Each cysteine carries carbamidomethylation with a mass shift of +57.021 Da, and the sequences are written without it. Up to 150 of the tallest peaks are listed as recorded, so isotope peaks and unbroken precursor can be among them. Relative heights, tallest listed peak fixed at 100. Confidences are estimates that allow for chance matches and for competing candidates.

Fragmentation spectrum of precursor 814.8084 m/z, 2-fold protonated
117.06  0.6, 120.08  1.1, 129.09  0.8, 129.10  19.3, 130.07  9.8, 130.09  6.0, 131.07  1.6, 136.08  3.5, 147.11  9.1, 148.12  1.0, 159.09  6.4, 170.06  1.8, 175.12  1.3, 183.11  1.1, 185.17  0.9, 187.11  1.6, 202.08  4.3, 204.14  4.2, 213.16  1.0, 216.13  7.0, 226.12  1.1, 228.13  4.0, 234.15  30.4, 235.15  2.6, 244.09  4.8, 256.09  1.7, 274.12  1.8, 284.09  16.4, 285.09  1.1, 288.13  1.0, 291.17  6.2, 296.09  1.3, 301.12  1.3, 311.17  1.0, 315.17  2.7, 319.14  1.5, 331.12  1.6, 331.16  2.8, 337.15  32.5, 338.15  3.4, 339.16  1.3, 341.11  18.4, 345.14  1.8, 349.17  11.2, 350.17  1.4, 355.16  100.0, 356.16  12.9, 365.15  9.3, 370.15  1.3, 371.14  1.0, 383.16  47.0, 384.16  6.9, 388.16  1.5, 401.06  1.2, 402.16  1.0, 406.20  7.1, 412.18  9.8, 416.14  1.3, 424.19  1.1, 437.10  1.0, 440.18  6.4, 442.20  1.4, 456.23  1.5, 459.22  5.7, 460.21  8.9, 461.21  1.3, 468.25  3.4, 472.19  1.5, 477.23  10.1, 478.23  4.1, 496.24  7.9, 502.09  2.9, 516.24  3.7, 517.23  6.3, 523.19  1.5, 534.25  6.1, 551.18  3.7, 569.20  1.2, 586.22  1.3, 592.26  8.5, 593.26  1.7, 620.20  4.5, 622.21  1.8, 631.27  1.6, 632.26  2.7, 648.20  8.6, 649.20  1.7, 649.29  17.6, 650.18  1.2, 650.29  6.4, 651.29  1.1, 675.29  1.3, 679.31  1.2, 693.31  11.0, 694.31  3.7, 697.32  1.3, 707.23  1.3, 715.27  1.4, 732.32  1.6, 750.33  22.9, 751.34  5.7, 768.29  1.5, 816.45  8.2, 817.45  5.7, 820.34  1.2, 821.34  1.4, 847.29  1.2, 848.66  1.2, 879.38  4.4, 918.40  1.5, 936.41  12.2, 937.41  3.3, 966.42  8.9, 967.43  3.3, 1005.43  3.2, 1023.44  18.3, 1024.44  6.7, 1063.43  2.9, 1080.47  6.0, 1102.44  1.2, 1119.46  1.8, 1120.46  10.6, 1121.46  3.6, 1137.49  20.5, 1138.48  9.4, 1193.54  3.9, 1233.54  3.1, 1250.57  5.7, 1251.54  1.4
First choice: none found
Neutral mass: 1627.602 Da

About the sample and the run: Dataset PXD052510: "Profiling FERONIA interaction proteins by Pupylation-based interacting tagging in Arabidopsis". Sampled organism(s): Arabidopsis thaliana. The sample: strain: Col-0; extract: anti-FLAG immunoprecipitation of pupylated proteins. Digestion enzyme: trypsin. Which instrument and fragmentation? Orbitrap Fusion Lumos and HCD.